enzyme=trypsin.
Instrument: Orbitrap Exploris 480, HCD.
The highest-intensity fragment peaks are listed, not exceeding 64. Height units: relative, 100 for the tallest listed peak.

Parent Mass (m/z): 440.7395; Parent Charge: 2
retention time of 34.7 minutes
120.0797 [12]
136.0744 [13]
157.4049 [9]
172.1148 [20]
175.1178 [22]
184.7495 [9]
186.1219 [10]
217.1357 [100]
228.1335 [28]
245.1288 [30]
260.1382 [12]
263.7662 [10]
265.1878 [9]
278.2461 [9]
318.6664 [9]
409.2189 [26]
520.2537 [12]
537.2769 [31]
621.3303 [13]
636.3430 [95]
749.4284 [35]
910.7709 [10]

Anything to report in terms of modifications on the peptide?
No, there is none to report.

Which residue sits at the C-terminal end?
Arginine, R.

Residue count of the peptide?
7 residues in total.

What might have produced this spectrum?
{"MLVQFSR": "99%"}

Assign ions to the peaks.
217.1357 [a2], 636.3430 [y5], 749.4284 [y6], 537.2769 [y4], 245.1288 [b2], 228.1335 [int. VQ], 409.2189 [y3], 175.1178 [y1], 260.1382 [y4-H2O++], 120.0797 [imm(F)], 520.2537 [y4-NH3]

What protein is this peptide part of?
Gamma-tubulin interacting protein 2 (gip-2, G5EF84), residues 351 to 357.

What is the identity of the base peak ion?
m/z 217.1357 represents a2, namely the first 2 residues (ML), charge 1+, minus CO.

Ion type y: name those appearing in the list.
y1, y3, y4, y5 and y6.

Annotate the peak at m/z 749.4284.
The peak at m/z 749.4284 comes from y6, that is, the last 6 residues (LVQFSR), charge 1+.